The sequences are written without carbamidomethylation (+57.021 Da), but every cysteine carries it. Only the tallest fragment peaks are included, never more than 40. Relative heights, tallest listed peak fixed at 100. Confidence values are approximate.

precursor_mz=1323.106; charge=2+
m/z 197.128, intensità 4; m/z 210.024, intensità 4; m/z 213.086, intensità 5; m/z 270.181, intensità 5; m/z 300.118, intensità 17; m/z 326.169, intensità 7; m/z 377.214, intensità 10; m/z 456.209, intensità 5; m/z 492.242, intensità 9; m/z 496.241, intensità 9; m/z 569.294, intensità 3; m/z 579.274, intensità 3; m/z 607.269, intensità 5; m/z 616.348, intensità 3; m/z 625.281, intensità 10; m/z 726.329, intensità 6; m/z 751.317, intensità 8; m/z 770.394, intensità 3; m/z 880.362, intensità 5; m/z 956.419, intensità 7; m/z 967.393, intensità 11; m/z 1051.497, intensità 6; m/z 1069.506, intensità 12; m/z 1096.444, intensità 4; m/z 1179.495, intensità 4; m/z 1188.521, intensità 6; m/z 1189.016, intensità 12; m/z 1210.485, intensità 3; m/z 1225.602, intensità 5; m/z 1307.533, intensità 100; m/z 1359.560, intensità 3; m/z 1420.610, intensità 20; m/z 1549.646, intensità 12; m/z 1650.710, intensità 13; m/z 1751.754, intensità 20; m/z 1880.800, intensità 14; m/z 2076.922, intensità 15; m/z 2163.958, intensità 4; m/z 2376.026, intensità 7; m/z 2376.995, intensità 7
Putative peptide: GVIPDSPVETTELPNESEGSDDTTR 99%
Elemental formula: C108H173N29O48
Precursor neutral mass: 2644.197 Da
Stretches of unproven order: G1-I3, P4-D5, P7-V8, G19-S20, T23-R25
Ions assigned:
197.128,internal PV
213.086,internal PD
270.181,b3
300.118,internal PDS
326.169,internal IPD
377.214,y3
492.242,y4
496.241,internal PDSPV
569.294,b6
607.269,y5
625.281,internal PDSPVE
751.317,y7
880.362,y8
967.393,y9
1096.444,y10
1188.521,y22(2+)
1189.016,y22(2+) 13C
1210.485,y11
1225.602,b12
1307.533,y12
1420.610,y13
1549.646,y14
1650.710,y15
1751.754,y16
1880.800,y17
2076.922,y19
2163.958,y20
2376.026,y22

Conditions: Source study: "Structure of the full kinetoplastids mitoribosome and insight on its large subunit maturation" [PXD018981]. Species listed for the study: Leishmania tarentolae and Trypanosoma cruzi cruzi. Protease: trypsin. MS instrument: Q Exactive.